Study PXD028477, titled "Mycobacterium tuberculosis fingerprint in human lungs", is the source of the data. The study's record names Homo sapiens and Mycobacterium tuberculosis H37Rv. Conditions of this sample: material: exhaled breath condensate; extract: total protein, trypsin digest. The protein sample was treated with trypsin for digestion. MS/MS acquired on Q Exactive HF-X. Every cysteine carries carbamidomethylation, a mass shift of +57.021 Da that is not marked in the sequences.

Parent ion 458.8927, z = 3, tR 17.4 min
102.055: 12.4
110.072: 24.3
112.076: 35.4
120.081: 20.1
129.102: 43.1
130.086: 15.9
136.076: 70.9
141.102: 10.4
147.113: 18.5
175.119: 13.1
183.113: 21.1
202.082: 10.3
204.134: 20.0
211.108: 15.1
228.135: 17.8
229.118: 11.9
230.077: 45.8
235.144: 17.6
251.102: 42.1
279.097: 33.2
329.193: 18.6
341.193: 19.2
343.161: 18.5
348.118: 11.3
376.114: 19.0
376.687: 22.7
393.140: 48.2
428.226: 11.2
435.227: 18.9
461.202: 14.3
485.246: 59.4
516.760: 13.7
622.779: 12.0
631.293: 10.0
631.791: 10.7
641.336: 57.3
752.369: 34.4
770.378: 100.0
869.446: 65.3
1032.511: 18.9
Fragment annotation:
147.113,y1
204.134,y2
341.193,y3
428.226,y4
485.246,y5
641.336,y6
770.378,y7
869.446,y8
435.227,y8++
1032.511,y9
516.760,y9++
631.293,y11++
228.135,b2
343.161,b3
129.102,y1-H2O
130.086,y1-NH3
752.369,y7-H2O
376.687,y7-H2O++
622.779,y11-NH3++
211.108,b2-NH3
202.082,ND-CO internal
229.118,VE internal
230.077,ND internal
251.102,DY-CO internal
279.097,DY internal
393.140,NDY internal
102.055,immonium E
110.072,immonium H
136.076,immonium Y
631.791,y11++ M+1
Best match: INDYVEK(+27.99)GSHGK
Probability correct: 0.90
PTMs: formylation on K7
Calculated mass: 1373.6575 Da
Protein match: Alpha-1-antiproteinase (SERPINA1, P34955)
Residues: 179-190